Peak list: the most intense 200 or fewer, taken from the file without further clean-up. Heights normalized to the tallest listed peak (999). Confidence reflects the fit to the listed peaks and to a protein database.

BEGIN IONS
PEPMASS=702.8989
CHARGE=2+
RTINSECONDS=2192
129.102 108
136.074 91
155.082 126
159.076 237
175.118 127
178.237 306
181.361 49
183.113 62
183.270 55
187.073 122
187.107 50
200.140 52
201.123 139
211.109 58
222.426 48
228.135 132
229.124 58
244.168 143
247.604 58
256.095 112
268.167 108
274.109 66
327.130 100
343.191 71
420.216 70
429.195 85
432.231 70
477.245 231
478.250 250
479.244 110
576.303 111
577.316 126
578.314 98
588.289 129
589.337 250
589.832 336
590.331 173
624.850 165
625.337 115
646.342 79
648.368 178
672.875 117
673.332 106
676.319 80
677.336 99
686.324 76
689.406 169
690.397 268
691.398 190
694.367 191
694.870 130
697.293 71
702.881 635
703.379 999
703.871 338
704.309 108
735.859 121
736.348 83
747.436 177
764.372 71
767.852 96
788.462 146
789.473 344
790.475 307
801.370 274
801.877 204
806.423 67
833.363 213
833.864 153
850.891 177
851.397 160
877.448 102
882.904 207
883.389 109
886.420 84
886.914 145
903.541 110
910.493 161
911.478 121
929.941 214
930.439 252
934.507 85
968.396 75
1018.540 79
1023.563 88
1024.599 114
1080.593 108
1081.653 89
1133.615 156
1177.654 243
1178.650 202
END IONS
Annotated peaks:
mz,ion
244.168,y2
648.368,y5
747.436,y6
910.493,y7
1023.563,y8
1080.593,y9
1177.654,y10
589.337,y10(2+)
646.342,y11(2+)
228.135,b2
129.102,y1-H2O
211.109,b2-NH3
200.140,a2
694.367,p-NH3(2+)
136.074,Imm-Y
694.870,p-NH3(2+)+i
1178.650,y10+i
Top hit: INPGLYVFEKPK
Match confidence: 99%
Modifications: none
Formula: C68H105N15O17
Calculated monoisotopic mass: 1403.7813 Da
Backbone bonds with an ion: 8 of 11
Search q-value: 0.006
Precursor neutral mass: 1403.783 Da
Order not fixed by the main ion series: F8-K10, P11-K12

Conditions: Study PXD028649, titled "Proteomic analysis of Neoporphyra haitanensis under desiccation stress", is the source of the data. Sample from Pyropia haitanensis. Recorded for this sample: material: thalli; treatment: desiccation to 5% relative water content. Proteolysis: trypsin. Instrument: Orbitrap Fusion Lumos (fragmentation by HCD).